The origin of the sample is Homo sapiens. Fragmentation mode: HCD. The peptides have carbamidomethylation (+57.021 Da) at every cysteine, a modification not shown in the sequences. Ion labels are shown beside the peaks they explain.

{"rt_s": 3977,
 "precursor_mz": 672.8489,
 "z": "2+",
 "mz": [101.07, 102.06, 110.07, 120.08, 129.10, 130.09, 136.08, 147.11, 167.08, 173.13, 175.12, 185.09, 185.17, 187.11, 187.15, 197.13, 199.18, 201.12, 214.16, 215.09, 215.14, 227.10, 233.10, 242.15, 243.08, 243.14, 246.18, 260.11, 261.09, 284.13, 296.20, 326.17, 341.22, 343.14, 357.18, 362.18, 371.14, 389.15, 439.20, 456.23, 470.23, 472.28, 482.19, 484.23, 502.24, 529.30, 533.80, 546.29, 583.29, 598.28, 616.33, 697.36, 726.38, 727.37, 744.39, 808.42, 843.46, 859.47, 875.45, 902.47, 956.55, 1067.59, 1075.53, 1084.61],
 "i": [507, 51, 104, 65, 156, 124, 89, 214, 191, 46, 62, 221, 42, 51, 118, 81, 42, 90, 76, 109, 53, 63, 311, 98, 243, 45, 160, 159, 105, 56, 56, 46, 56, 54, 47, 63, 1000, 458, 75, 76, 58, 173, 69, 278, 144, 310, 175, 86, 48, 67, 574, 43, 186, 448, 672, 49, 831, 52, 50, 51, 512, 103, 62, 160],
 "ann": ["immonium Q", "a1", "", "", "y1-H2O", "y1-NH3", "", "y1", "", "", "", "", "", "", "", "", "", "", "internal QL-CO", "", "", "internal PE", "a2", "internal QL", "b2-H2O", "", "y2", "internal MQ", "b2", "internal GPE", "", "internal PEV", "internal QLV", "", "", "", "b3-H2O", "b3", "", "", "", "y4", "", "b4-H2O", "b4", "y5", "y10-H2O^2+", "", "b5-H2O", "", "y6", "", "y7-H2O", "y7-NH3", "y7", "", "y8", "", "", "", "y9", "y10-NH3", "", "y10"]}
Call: Q(+0.98)MQLVQSGPEVK (almost certain)
Modified residues: deamidation on Q1
Calculated mass: 1343.6755 Da
Precursor error: +5.8 ppm
Share of listed intensity explained: 78%
Order taken from the database: Q1-M2, P9-E10